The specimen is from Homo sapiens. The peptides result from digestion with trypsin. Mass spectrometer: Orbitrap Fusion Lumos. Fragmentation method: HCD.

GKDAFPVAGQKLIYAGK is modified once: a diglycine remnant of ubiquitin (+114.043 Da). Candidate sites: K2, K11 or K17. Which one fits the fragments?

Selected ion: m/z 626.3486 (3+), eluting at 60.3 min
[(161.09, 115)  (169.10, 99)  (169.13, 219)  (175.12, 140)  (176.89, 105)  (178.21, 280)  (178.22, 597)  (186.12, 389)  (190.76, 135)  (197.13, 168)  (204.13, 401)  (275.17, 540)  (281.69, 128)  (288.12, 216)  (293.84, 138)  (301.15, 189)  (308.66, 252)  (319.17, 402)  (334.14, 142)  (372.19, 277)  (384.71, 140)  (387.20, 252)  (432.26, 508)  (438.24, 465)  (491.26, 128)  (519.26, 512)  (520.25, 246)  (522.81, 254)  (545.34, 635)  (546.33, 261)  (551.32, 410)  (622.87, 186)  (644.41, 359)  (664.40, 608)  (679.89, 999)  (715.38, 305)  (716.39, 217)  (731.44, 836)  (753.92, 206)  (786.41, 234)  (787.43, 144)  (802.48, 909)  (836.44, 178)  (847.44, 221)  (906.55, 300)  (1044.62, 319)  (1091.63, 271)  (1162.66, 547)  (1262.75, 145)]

The signal assigned to y3 at 275.17, y4 at 438.24 and y6 at 664.40 is compatible with K11 and not with K17. The ions b5 at 519.26, y12^2+ at 679.89 and y10 at 1162.66 fit K11 and not K2. The modified site is K11, giving GKDAFPVAGQK(+114.04)LIYAGK.

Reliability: 99%
Peak assignments:
169.10: b2-17
169.13: int. PV-28
186.12: b2
197.13: int. PV
204.13: y2
275.17: y3
301.15: b3
308.66: b6^2+
372.19: b4
384.71: b8-18^2+
438.24: y4
491.26: a5
519.26: b5
551.32: y5
664.40: y6
679.89: y12^2+
715.38: b7
786.41: b8
906.55: y7
1091.63: y9
1162.66: y10